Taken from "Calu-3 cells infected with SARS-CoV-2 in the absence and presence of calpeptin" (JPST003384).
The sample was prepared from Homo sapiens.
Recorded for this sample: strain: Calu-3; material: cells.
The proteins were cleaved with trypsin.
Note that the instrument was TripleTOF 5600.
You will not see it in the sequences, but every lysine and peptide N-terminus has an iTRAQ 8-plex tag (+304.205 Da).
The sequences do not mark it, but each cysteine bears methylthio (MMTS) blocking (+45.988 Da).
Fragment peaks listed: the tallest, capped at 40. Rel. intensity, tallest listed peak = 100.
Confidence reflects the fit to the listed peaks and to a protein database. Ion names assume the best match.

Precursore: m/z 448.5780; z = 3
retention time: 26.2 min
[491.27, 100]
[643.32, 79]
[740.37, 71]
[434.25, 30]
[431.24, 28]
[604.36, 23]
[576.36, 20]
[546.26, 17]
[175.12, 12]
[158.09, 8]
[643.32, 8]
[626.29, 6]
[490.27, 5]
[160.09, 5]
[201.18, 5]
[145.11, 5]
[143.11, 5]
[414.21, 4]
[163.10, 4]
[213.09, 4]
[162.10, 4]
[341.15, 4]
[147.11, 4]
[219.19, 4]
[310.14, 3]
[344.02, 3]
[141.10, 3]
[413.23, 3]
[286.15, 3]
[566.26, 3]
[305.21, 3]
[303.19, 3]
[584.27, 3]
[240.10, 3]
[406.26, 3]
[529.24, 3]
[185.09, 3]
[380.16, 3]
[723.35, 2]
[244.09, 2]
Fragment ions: 175.12 (y1), 431.24 (y3), 546.26 (y4), 643.32 (y5), 740.37 (y6), 434.25 (b1), 491.27 (b2), 604.36 (b3), 286.15 (y2-NH3), 414.21 (y3-NH3), 529.24 (y4-NH3), 626.29 (y5-NH3), 723.35 (y6-NH3), 406.26 (a1), 576.36 (a3), 185.09 (internal PD-CO), 213.09 (internal PD), 244.09 (internal DQ), 341.15 (internal PDQ), 566.26 (internal PPDQQ)
Peptide: EGIPPDQQR [0.99]
PTMs: only the fixed ones; Molecular formula: C50[13C]7H94N17[15N]O19; Mass error: -1.9 ppm; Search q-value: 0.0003; Neutral mass: 1342.712 Da; Stretches of unproven order: none